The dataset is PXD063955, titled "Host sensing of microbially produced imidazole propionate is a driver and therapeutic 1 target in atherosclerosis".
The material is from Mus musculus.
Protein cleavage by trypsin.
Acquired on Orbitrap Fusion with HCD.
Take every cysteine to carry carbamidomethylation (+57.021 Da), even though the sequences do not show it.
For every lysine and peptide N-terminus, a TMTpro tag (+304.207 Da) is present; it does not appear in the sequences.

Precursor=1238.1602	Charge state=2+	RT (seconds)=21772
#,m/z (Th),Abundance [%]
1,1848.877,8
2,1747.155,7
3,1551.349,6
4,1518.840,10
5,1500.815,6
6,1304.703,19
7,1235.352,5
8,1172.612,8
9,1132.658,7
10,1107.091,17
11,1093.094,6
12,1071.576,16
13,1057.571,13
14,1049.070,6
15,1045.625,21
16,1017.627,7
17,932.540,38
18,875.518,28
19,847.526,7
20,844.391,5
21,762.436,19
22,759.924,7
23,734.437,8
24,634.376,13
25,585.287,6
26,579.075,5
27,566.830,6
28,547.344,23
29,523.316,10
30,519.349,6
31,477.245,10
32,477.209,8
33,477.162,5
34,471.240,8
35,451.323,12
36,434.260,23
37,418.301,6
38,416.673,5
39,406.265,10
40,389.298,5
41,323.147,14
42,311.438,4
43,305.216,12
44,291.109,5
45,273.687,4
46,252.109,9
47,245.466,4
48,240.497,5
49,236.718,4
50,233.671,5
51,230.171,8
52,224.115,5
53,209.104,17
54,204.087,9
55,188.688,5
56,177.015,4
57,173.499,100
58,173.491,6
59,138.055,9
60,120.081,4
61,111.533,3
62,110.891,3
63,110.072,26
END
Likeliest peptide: EISQLGISGDITLTSANHAMI
ID confidence: 99%
Mods: only the fixed ones; Theoretical neutral mass: 2474.3011 Da; Mass error: +1.9 ppm; Explained intensity: 54%; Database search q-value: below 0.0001; Protein match: Galectin-3 (Lgals3, P16110); Position in protein: 244-264; Observed mass: 2474.306 Da; Order not shown by the fragments: G9-D10, I11-T12, L13-A16
Labelled peaks:
mz,ion
471.240,y4
585.287,y5 +N
434.260,b1 +E
547.344,b2 +I
634.376,b3 +S
762.436,b4 +Q
875.518,b5 +L
932.540,b6 +G
1045.625,b7 +I
1132.658,b8 +S
1304.703,b10 +GD
1518.840,b12 +IT
1071.576,b18++
1107.091,b19++ +A
1172.612,b20++ +M
406.265,a1
519.349,a2
734.437,a4
847.526,a5
1017.627,a7
209.104,int. HA
224.115,int. NH-CO
252.109,int. NH
323.147,int. ANH
110.072,imm. H
305.216,whole tag